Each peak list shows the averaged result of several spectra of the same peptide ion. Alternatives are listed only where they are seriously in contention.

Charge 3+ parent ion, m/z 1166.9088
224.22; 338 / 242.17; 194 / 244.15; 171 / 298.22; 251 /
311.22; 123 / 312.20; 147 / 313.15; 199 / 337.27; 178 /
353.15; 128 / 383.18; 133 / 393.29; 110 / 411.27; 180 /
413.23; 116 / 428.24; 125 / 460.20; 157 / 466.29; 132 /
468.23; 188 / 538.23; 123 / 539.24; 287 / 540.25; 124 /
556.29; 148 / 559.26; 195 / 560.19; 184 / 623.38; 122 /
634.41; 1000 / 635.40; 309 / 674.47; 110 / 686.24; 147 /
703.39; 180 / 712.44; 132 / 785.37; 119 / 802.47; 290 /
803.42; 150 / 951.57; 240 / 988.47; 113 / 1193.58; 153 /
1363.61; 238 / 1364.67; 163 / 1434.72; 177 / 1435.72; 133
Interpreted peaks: b2+ at 244.15, a3+ at 313.15, b4-NH3+ at 411.27, b4+ at 428.24, y4+ at 460.20, b5-NH3+ at 468.23, b6-H2O+ at 538.23, b6-NH3+ at 539.24, b6-NH3+ M+1 at 540.25, b6+ at 556.29, b7-NH3+ at 686.24, b7+ at 703.39, b8-NH3+ at 785.37, b8+ at 802.47, b8+ M+1 at 803.42, b9+ at 988.47, y13+ at 1363.61, y13+ M+1 at 1364.67, y14+ at 1434.72, y14+ M+1 at 1435.72
Proposed peptide: QDPSGAFVWTTYAALQSLQAGL[+6.0201]NQSDDPAEIAK - strong, 90%
Bonds covered: 9 of 32; Order not fixed by the main ion series: Q1-D2, P3-S4, G5-A6, T10-Q19, G21-A29, E30-K33

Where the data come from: The sample derives from Escherichia coli. Fragmentation: HCD. MS2 resolution: low (0.5 m/z tolerance).